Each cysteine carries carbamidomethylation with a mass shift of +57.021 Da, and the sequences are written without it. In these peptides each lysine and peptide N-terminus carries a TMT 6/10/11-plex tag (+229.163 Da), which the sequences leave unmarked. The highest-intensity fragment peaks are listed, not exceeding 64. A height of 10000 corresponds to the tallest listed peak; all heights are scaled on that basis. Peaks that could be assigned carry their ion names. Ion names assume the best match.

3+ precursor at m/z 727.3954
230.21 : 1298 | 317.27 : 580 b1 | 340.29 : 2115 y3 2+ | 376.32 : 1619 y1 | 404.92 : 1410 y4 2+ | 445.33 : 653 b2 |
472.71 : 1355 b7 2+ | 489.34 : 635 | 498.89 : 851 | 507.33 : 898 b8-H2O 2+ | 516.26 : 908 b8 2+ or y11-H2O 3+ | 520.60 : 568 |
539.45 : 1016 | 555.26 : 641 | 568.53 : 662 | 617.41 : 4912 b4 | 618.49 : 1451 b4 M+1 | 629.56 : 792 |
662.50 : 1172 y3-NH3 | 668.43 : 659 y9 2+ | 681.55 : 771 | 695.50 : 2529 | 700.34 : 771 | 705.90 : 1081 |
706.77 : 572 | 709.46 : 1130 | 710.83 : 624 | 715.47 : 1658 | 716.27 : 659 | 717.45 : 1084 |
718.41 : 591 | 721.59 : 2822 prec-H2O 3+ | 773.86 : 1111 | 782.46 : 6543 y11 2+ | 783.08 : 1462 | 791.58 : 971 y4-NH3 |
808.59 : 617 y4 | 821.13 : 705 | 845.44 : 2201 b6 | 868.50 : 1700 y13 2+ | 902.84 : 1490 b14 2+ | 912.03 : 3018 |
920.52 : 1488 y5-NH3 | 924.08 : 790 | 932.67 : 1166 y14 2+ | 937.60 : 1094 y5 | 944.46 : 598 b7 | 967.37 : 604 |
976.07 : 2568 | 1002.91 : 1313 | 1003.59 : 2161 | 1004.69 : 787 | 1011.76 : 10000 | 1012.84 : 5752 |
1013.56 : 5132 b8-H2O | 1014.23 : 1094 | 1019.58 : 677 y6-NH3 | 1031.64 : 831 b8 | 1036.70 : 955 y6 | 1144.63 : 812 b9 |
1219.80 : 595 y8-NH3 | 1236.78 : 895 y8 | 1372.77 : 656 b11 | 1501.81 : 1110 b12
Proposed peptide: SQGDNNVSLVEEFRK
How sure: firm, 99%
Modified residues: only the fixed ones | Monoisotopic mass: 2179.1639 Da | Matched intensity: 50% | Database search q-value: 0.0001 | Protein's organism: Homo sapiens | Precursor neutral mass: 2179.164 Da | Stretches of unproven order: G3-D4, F13-R14

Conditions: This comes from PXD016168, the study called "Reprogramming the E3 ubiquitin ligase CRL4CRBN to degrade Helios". Organism: Homo sapiens. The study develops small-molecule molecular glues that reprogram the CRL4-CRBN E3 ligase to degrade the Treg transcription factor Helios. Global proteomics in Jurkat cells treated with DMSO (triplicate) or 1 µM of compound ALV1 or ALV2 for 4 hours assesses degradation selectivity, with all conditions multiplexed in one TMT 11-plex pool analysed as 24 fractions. Experimental condition: run type: fraction series; strain: Jurkat; material: cells; health: T-cell acute lymphoblastic leukemia cell line; time: 4 hours; tmt channels: vehicle (DMSO) x3, ALV1 1 µM, ALV2 1 µM; fraction: 14. Digestion was done with trypsin. Fragment spectra were generated by CID and measured on Orbitrap Fusion Lumos. Fragment masses are of low resolution, good to about 0.5 m/z.